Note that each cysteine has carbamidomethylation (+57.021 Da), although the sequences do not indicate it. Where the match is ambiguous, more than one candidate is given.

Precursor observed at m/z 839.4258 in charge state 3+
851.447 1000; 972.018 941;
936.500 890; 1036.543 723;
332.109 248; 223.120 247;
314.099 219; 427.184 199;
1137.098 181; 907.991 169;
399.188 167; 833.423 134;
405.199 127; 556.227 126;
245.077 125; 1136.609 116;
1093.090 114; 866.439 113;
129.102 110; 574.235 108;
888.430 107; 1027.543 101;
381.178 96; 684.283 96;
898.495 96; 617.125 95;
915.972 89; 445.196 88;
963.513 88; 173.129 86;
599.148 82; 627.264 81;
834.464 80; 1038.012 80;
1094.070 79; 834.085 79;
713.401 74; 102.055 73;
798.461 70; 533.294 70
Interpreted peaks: [(405.20, "y3"), (533.29, "y4"), (888.43, "y7"), (851.45, "y14(2+)"), (907.99, "y15(2+)"), (936.50, "y16(2+)"), (972.02, "y17(2+)"), (1036.54, "y18(2+)"), (1093.09, "y19(2+)"), (1136.61, "y20(2+)"), (245.08, "b2"), (332.11, "b3"), (445.20, "b4"), (574.24, "b5"), (963.51, "y17-NH3(2+)"), (1027.54, "y18-H2O(2+)"), (314.10, "b3-H2O"), (427.18, "b4-H2O"), (556.23, "b5-H2O"), (627.26, "b6-H2O"), (684.28, "b7-H2O"), (102.06, "a1"), (833.42, "prec-H2O(3+)")]
Putative peptide: EDSLEAGLPLQVRGYPEEKKEE - highly likely, 90%
Modified residues: none; Monoisotopic mass: 2515.2442 Da; Precursor error: +4.5 ppm; Backbone bonds with an ion: 10 of 21; Source protein: Chromogranin-A (CHGA, P10645); Species: Homo sapiens; Neutral mass: 2515.256 Da

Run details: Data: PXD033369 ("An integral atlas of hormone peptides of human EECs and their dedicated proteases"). Biological source: Homo sapiens. Recorded for this sample: genotype: wild type. Take into account that no protease digestion was applied to these peptides. Acquisition instrument: Orbitrap Exploris 480.